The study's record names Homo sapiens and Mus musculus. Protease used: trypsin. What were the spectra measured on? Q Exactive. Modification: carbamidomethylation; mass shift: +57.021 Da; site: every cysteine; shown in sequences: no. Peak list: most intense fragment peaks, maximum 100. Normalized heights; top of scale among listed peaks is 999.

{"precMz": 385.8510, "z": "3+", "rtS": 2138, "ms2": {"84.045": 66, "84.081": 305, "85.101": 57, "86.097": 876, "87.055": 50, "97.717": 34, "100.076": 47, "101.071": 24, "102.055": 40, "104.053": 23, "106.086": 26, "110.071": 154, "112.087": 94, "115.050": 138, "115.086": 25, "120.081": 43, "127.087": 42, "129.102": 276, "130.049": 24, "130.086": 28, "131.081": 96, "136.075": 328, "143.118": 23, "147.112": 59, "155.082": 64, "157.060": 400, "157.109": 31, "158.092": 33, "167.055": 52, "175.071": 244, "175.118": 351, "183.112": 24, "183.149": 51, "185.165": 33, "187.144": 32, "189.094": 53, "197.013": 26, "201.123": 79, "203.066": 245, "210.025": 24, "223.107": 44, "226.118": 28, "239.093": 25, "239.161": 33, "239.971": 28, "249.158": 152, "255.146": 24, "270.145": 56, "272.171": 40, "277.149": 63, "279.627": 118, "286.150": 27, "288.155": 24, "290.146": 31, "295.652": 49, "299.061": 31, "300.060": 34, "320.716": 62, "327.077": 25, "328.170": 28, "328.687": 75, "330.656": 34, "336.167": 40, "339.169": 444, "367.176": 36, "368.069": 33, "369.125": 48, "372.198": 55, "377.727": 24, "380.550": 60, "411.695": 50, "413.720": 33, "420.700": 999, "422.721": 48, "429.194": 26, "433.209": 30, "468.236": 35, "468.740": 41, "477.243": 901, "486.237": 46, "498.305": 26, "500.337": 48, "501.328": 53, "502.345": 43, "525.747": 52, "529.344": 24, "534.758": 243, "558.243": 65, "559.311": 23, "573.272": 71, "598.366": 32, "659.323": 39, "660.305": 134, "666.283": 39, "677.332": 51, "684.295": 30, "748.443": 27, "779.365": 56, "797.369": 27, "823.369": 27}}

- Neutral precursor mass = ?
  The expression (m/z − 1.00728) × 3 evaluates to 1154.531 Da.

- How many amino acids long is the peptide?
  10 residues.

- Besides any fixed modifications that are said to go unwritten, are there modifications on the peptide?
  No, none to report.

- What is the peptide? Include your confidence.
  SDLYSSGRDR (very high)

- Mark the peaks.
  86.097 -> immonium L/I, 112.087 -> immonium R-NH3, 136.075 -> immonium Y, 157.109 -> y1-H2O, 158.092 -> y1-NH3, 175.071 -> a2, 175.118 -> y1, 203.066 -> b2, 288.155 -> a3, 290.146 -> y2, 295.652 -> y5++, 330.656 -> y6-NH3++, 339.169 -> y6++, 411.695 -> y7-H2O++, 420.700 -> y7++, 468.236 -> y8-H2O++, 468.740 -> y8-H2O++ 13C, 477.243 -> y8++, 486.237 -> y4-NH3, 525.747 -> y9-H2O++, 534.758 -> y9++, 573.272 -> y5-NH3, 659.323 -> y6-H2O, 660.305 -> y6-NH3, 677.332 -> y6, 823.369 -> y7-NH3

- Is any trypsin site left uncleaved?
  The chain stayed uncut after R8, which makes 1.

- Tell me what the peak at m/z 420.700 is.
  What appears at m/z 420.700 is y7++, namely the last 7 residues (YSSGRDR), charge 2+.

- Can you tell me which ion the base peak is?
  The peak at m/z 420.700 is the ion y7++, which here means the last 7 residues (YSSGRDR), charge 2+.